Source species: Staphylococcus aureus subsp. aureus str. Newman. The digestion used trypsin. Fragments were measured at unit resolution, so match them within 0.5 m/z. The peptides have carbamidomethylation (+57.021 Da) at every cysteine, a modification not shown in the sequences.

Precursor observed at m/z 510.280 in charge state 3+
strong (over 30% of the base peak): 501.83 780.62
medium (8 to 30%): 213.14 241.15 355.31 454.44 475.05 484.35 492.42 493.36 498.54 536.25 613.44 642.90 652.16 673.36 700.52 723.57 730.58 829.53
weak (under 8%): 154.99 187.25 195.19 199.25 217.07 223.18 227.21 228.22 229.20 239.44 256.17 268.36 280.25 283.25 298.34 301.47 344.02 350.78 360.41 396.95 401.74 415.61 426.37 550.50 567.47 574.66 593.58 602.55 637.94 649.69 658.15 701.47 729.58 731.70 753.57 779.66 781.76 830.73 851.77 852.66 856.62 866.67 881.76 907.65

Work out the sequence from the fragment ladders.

The neutral mass calculated from the precursor m/z 510.280 and charge 3+ is 1527.818 Da.

From a start of water plus a proton (19.018), the y ions read from the C-terminal end:
y? 256.17: +237.15 = a gap, not read here
y? 355.31: +99.14 = V
y? 484.35: +129.04 = E
y? 613.44: +129.09 = E
y? 700.52: +87.08 = S
Mass difference, last y ion to MH+: 828.31 = a gap, not read here

Reading the b ions from the N-terminus, with a proton (1.007) as the start:
b2 227.21: +226.20 = a gap, perhaps E + P, or L/I + L/I
b? 602.55: +375.34 = a gap, not read here
b? 673.36: +70.81 = A
b? 730.58: +57.22 = G
b? 829.53: +98.95 = V

What the steps support is <gap 226.20><gap 375.34>AGVSEEV<gap 237.15>; they leave the rest open.

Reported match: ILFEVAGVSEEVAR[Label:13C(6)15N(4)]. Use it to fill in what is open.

IL accounts for the 226.20 gap (calc. 226.168).
FEV accounts for the 375.34 gap (calc. 375.179).
AR[Label:13C(6)15N(4)] accounts for the 237.15 gap (calc. 237.146).
The whole peptide comes to 1527.817 Da, against 1527.818 measured.

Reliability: 99%
Identified fragments:
256.17 y2
355.31 y3
484.35 y4
613.44 y5
700.52 y6
652.16 y12^2
227.21 b2
602.55 b5
673.36 b6
730.58 b7
829.53 b8
642.90 y12-H2O^2
701.47 y6+i
731.70 b7+i
830.73 b8+i